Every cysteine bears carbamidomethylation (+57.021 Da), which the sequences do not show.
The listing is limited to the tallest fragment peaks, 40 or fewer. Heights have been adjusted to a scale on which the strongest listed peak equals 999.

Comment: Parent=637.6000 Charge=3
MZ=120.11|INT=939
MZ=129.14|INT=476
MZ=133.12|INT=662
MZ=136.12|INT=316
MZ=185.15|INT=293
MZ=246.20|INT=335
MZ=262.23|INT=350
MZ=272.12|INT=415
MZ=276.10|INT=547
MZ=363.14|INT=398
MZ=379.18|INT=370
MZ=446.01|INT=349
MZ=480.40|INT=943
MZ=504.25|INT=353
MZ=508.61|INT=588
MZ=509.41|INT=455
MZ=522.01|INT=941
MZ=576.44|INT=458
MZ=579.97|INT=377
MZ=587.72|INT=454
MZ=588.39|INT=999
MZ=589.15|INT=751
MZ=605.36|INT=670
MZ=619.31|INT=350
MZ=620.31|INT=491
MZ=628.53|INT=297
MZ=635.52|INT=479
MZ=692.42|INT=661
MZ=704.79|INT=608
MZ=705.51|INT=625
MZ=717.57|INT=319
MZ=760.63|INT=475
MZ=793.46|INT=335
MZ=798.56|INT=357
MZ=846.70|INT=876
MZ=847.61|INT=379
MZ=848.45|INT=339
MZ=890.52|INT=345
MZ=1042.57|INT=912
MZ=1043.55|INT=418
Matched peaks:
imm(Y): 136.12
y2: 262.23
b2: 276.10
b3: 363.14
y8 2+: 446.01
y4: 504.25
y10 2+: 579.97
y6: 692.42
y7: 793.46
y8: 890.52
Hits:
- DCSYGAVTS(+79.97)PTSTLESR, 0.85
- DCSYGAVT(+79.97)SPTSTLESR, 0.10
Positional isomers that this scan does not fully resolve.
Mods: phosphorylation on S9 | Elemental formula: C74H120N21O34PS | Calculated monoisotopic mass: 1909.7765 Da | Explained intensity: 19% | Protein: Protein TANC2 (TANC2, Q9HCD6) | Protein positions: 161-177 | Order not shown by the fragments: D1-C2, Y4-V7, T8-S9, S12-T13, L14-E15, S16-R17

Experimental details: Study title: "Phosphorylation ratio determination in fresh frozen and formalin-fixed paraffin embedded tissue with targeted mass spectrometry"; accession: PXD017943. The sample was sourced from Homo sapiens. Recorded for this sample: material: fresh frozen brain tissue; clinical group: normal brain. Measurements were performed with Orbitrap Fusion Lumos as the instrument. Low-resolution MS/MS; allow 0.5 m/z on fragment masses.